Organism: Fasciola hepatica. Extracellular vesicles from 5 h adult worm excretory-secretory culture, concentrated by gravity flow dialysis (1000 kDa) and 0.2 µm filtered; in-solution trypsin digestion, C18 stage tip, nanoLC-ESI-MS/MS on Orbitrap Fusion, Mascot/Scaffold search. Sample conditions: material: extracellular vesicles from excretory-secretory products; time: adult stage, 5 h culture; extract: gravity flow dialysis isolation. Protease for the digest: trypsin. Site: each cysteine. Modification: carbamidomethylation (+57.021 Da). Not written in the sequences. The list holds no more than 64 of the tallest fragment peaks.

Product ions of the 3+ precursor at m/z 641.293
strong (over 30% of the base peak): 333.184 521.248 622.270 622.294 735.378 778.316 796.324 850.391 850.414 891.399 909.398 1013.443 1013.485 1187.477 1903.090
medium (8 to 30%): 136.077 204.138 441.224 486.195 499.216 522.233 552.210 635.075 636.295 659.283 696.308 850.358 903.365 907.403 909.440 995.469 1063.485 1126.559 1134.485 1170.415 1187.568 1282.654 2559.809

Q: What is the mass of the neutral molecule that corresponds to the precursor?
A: (m/z − 1.00728) × 3 = 1920.857 Da.

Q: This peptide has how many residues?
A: It contains 17 residues.

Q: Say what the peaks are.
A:
204.138	y2
521.248	y5
622.294	y6
735.378	y7
850.391	y8
1013.443	y9
1126.559	y10
636.295	b6
796.324	b7
909.398	b8
995.469	y9-H2O
778.316	b7-H2O
891.399	b8-H2O
552.210	int(CLYD)
136.077	immonium Y

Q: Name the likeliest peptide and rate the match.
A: FTQGTTCLYDITGMEGK
Estimated probability: 0.99